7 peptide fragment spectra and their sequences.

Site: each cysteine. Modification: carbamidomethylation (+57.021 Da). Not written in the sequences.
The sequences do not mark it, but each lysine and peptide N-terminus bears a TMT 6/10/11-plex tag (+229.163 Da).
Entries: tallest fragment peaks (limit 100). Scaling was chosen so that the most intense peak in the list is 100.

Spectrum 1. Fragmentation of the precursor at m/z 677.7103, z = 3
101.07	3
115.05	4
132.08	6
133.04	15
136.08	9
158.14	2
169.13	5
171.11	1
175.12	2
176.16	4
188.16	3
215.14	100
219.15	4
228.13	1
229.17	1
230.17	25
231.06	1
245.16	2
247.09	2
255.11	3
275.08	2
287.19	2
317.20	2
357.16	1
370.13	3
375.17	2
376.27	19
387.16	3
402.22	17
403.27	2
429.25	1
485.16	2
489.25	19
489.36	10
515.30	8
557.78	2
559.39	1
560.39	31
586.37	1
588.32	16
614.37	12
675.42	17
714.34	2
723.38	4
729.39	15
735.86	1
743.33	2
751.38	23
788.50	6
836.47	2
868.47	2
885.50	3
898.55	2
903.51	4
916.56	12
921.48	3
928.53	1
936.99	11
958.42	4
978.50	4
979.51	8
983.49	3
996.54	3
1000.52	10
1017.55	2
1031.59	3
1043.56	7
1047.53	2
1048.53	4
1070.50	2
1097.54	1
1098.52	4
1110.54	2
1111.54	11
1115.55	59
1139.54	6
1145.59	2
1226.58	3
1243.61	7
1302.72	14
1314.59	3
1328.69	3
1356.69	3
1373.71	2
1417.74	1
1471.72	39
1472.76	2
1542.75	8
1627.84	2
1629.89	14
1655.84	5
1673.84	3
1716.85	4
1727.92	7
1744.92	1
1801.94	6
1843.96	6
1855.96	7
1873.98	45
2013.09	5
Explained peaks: y1 +K at 376.27, y2 +L at 489.36, y3 +A at 560.39, y4 +D at 675.42, y5 +I at 788.50, y6 +Q at 916.56, y7 +D at 1031.59, y9 +RD at 1302.72, y10 +D at 1417.74, y12 +LV at 1629.89, y13 +D at 1744.92, b1 +G at 287.19, b2 +D at 402.22, b3 +L at 515.30, b4 +V at 614.37, b5 +D at 729.39, b6 +R at 885.50, b7 +D at 1000.52, b8 +D at 1115.55, b9 +Q at 1243.61, b10 +I at 1356.69, b11 +D at 1471.72, b12 +A at 1542.75, b13 +L at 1655.84, y6-H2O at 898.55, b6-NH3 at 868.47, b7-NH3 at 983.49, b8-H2O at 1097.54, b8-NH3 at 1098.52, b9-NH3 at 1226.58, a4 at 586.37, a10 at 1328.69, a13 at 1627.84, int. DD at 231.06, int. DRD at 387.16, imm(Q) at 101.07, tag ion at 230.17
Peptide call: GDLVDRDDQIDALK
Assignment confidence: 99%
Other possibilities: none
Mods: only the fixed ones
Chemical formula: C81[13C]8H149N21[15N]2O30
Calculated monoisotopic mass: 2030.1050 Da
Error: +2.0 ppm
Backbone bonds with an ion: 13 of 13

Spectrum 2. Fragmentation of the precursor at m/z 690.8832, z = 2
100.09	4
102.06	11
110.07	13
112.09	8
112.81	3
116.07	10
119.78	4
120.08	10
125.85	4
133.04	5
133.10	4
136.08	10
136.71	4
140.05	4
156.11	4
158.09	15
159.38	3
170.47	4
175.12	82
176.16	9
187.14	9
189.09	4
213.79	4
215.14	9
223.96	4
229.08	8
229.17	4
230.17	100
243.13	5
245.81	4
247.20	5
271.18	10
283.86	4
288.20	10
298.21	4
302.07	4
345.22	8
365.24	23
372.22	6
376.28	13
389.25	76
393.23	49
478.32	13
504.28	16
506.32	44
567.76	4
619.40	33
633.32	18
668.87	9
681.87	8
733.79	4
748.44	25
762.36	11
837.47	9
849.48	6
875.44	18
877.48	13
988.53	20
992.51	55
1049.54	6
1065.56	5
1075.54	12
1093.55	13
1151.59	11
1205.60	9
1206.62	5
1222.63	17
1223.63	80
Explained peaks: y1 +R at 175.12, y2 +L at 288.20, y3 +T at 389.25, y4 +D at 504.28, y5 +E at 633.32, y6 +E at 762.36, y7 +I at 875.44, y8 +I at 988.53, b1 +Y at 393.23, b2 +I at 506.32, b3 +I at 619.40, b4 +E at 748.44, b5 +E at 877.48, b6 +D at 992.51, b7 +T at 1093.55, y1-NH3 at 158.09, y2-NH3 at 271.18, y3-NH3 at 372.22, b7-H2O at 1075.54, a1 at 365.24, a2 at 478.32, a5 at 849.48, a7 at 1065.56, p-H2O++ at 681.87, int. TL-CO at 187.14, int. TL at 215.14, int. IE at 243.13, imm(E) at 102.06, imm(R-NH3) at 112.09, imm(Y) at 136.08, tag ion at 230.17
Peptide call: YIIEEDTLR
Assignment confidence: 99%
Other possibilities: none
Mods: only the fixed ones
Chemical formula: C59[13C]4H102N13[15N]O20
Calculated monoisotopic mass: 1379.7499 Da
Error: +1.4 ppm
Backbone bonds with an ion: 8 of 8

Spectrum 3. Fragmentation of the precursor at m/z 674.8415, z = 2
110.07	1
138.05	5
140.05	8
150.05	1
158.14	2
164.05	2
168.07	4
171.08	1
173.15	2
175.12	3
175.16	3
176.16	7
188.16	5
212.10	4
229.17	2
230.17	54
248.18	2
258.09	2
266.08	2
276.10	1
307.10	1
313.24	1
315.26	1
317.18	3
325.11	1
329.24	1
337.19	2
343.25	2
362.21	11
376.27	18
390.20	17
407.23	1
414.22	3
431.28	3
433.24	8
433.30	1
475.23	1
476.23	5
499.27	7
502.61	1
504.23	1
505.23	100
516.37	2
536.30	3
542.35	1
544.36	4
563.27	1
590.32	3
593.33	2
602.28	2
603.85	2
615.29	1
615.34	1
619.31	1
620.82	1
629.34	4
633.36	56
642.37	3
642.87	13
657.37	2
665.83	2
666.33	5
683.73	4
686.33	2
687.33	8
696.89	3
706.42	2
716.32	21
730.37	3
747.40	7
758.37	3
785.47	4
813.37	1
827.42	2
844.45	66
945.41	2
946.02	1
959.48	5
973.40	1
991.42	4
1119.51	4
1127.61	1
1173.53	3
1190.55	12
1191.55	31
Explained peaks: y1 +K at 376.27, y2 +C at 536.30, y3 +P at 633.36, y4 +N at 747.40, y5 +P at 844.45, y6 +D at 959.48, b1 +C at 390.20, b2 +D at 505.23, b3 +P at 602.28, b4 +N at 716.32, b5 +P at 813.37, b6 +C at 973.40, y3-H2O at 615.34, y4-NH3 at 730.37, y5-NH3 at 827.42, y5-NH3++ at 414.22, a1 at 362.21, a6 at 945.41, p-H2O++ at 665.83, p-NH3++ at 666.33, int. PN at 212.10, int. PC at 258.09, tag ion at 230.17
Peptide call: CDPNPCK
Assignment confidence: 99%
Other possibilities: none
Mods: only the fixed ones
Chemical formula: C50[13C]8H95N13[15N]2O17S2
Calculated monoisotopic mass: 1347.6681 Da
Error: +0.3 ppm
Backbone bonds with an ion: 6 of 6

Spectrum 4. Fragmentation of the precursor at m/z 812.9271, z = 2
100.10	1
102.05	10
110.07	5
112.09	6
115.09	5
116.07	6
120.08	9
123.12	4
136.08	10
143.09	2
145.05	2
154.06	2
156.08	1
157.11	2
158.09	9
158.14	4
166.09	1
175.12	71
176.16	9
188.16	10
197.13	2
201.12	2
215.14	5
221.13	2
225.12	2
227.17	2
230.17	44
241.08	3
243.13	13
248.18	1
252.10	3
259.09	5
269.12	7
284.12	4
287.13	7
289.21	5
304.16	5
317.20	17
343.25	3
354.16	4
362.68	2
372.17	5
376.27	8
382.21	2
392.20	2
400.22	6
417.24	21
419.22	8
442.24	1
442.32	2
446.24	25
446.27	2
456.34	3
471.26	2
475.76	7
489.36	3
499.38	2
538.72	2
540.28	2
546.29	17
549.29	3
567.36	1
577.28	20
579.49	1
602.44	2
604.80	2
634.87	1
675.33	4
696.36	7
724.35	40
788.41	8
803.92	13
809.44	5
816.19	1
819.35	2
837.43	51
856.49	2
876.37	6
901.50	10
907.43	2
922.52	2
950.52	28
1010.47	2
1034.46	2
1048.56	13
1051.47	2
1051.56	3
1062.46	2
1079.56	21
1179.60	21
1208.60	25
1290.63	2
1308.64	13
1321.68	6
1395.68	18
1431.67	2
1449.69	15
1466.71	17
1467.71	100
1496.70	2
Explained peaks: y1 +R at 175.12, y2 +E at 304.16, y3 +L at 417.24, y4 +E at 546.29, y5 +E at 675.33, y6 +L at 788.41, y7 +L at 901.50, y8 +F at 1048.56, y9 +M at 1179.60, y10 +E at 1308.64, b1 +S at 317.20, b2 +E at 446.24, b3 +M at 577.28, b4 +F at 724.35, b5 +L at 837.43, b6 +L at 950.52, b7 +E at 1079.56, b8 +E at 1208.60, b9 +L at 1321.68, y1-H2O at 157.11, y1-NH3 at 158.09, y2-NH3 at 287.13, y3-NH3 at 400.22, y7-H2O++ at 442.24, y10-H2O at 1290.63, a1 at 289.21, a3 at 549.29, a4 at 696.36, a5 at 809.44, a6 at 922.52, a7 at 1051.56, p-H2O++ at 803.92, int. LE-CO at 215.14, int. LE-H2O at 225.12, int. LL at 227.17, int. EE-H2O at 241.08, int. LE at 243.13, int. EE at 259.09, int. LEE-H2O at 354.16, int. LEE at 372.17, int. MFL at 392.20, imm(E) at 102.05, imm(R-NH3) at 112.09, imm(F) at 120.08, tag ion at 230.17
Peptide call: SEMFLLEELER
Assignment confidence: 99%
Other possibilities: none
Mods: only the fixed ones
Chemical formula: C69[13C]4H118N15[15N]O23S
Calculated monoisotopic mass: 1623.8381 Da
Error: +1.0 ppm
Backbone bonds with an ion: 10 of 10

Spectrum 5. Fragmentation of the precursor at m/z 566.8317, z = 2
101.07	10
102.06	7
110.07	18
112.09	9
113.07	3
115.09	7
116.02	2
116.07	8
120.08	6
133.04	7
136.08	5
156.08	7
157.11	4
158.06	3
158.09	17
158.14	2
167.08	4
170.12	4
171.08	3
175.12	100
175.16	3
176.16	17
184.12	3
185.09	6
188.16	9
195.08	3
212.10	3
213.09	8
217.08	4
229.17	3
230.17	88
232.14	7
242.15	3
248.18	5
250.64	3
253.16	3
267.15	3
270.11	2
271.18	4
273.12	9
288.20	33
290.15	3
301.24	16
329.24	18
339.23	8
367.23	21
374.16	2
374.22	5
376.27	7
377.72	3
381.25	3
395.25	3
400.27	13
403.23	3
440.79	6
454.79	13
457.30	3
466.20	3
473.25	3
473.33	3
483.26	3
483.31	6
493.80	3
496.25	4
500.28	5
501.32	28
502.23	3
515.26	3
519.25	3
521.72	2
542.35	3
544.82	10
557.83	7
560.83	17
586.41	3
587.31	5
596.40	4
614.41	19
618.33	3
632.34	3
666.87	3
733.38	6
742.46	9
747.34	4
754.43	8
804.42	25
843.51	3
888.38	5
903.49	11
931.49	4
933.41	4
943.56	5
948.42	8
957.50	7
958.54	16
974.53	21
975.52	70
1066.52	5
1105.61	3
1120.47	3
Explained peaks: y1 +R at 175.12, y2 +D at 290.15, y4 +QT at 519.25, y5 +I at 632.34, y6 +T at 733.38, y7 +A at 804.42, b1 +V at 329.24, b2 +A at 400.27, b3 +T at 501.32, b4 +I at 614.41, b5 +Q at 742.46, b6 +T at 843.51, b7 +D at 958.54, y1-H2O at 157.11, y1-NH3 at 158.09, y2-NH3 at 273.12, y3-NH3 at 374.16, y4-NH3 at 502.23, b3-H2O at 483.31, b4-H2O at 596.40, a1 at 301.24, a3 at 473.33, a4 at 586.41, p-H2O++ at 557.83, imm(Q) at 101.07, imm(R-NH3) at 112.09, tag ion at 230.17
Peptide call: VATIQTDR
Assignment confidence: 99%
Other possibilities: none
Mods: only the fixed ones
Chemical formula: C45[13C]4H86N13[15N]O16
Calculated monoisotopic mass: 1131.6451 Da
Error: +3.3 ppm
Backbone bonds with an ion: 7 of 7

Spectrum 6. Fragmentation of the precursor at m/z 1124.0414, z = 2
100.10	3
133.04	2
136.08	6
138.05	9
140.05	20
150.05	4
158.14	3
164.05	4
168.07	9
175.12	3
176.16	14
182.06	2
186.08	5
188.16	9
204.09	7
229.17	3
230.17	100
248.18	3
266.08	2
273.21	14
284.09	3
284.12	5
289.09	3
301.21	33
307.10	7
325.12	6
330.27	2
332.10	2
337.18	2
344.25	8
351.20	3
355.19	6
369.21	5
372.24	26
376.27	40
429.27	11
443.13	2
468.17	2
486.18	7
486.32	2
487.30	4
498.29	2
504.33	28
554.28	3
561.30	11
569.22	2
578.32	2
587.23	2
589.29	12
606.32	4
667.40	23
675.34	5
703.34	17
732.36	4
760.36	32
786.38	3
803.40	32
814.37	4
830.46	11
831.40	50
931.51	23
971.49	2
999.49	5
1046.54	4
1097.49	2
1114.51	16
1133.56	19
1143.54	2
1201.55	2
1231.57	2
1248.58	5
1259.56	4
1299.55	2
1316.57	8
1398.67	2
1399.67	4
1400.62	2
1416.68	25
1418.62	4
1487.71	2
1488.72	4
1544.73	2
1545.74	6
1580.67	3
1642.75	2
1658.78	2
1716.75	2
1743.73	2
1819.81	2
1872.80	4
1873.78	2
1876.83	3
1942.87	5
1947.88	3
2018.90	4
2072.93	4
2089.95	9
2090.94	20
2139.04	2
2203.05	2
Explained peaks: y1 +K at 376.27, y2 +Q at 504.33, y3 +Y at 667.40, y4 +Y at 830.46, y5 +T at 931.51, y6 +D at 1046.54, y7 +S at 1133.56, y8 +D at 1248.58, y10 +PA at 1416.68, y11 +A at 1487.71, y12 +G at 1544.73, y13 +N at 1658.78, b1 +A at 301.21, b2 +A at 372.24, b3 +G at 429.27, b4 +C at 589.29, b5 +N at 703.34, b6 +G at 760.36, b7 +A at 831.40, b9 +PA at 999.49, b10 +D at 1114.51, b11 +S at 1201.55, b12 +D at 1316.57, b14 +TY at 1580.67, b15 +Y at 1743.73, y2-H2O at 486.32, y2-NH3 at 487.30, y8-NH3 at 1231.57, y10-H2O at 1398.67, b7-NH3 at 814.37, b10-NH3 at 1097.49, b12-NH3 at 1299.55, a1 at 273.21, a2 at 344.25, a4 at 561.30, a5 at 675.34, a6 at 732.36, a7 at 803.40, a9 at 971.49, int. PAD at 284.12, int. AGC at 289.09, int. GCN at 332.10, int. PADSD at 486.18, int. PADSDT at 587.23, imm(C(cam)) at 133.04, imm(Y) at 136.08, tag ion at 230.17
Peptide call: AAGCNGAPADSDTYYQK
Assignment confidence: 99%
Other possibilities: none
Mods: only the fixed ones
Chemical formula: C90[13C]8H149N23[15N]2O33S
Calculated monoisotopic mass: 2246.0679 Da
Error: +0.1 ppm
Backbone bonds with an ion: 15 of 16

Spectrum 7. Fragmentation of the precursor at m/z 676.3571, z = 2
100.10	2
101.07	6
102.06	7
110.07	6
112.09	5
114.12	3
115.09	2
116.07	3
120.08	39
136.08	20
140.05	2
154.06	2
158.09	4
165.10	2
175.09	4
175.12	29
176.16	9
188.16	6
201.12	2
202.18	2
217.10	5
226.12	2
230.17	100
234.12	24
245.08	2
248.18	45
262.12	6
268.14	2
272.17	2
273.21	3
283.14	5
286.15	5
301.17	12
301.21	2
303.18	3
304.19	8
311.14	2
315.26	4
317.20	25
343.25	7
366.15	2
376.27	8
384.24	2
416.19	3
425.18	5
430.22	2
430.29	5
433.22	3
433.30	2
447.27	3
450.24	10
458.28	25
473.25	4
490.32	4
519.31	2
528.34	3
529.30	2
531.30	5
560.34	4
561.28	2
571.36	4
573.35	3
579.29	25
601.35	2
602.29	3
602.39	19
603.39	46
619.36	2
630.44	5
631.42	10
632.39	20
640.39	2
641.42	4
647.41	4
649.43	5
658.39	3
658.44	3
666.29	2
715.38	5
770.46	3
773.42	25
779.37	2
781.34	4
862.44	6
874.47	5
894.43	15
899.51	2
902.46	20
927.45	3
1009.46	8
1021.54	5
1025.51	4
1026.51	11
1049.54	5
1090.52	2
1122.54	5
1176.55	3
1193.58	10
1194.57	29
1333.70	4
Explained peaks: y1 +R at 175.12, y2 +Q at 303.18, y3 +F at 450.24, y4 +E at 579.29, y6 +SD at 781.34, y7 +I at 894.43, y8 +D at 1009.46, b1 +L at 343.25, b2 +D at 458.28, b3 +I at 571.36, b4 +S at 658.39, b5 +D at 773.42, b6 +E at 902.46, b7 +F at 1049.54, y1-NH3 at 158.09, y2-NH3 at 286.15, y3-NH3 at 433.22, y4-H2O at 561.28, b4-H2O at 640.39, a1 at 315.26, a2 at 430.29, a6 at 874.47, a7 at 1021.54, imm(Q) at 101.07, imm(E) at 102.06, imm(R-NH3) at 112.09, imm(F) at 120.08, tag ion at 230.17
Peptide call: LDISDEFQR
Assignment confidence: 99%
Other possibilities: none
Mods: only the fixed ones
Chemical formula: C56[13C]4H95N14[15N]O20
Calculated monoisotopic mass: 1350.6982 Da
Error: +1.0 ppm
Backbone bonds with an ion: 8 of 8

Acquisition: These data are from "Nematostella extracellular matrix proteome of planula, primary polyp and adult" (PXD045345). Biological source: Nematostella vectensis. Protease for the digest: trypsin. Instrument: Q Exactive.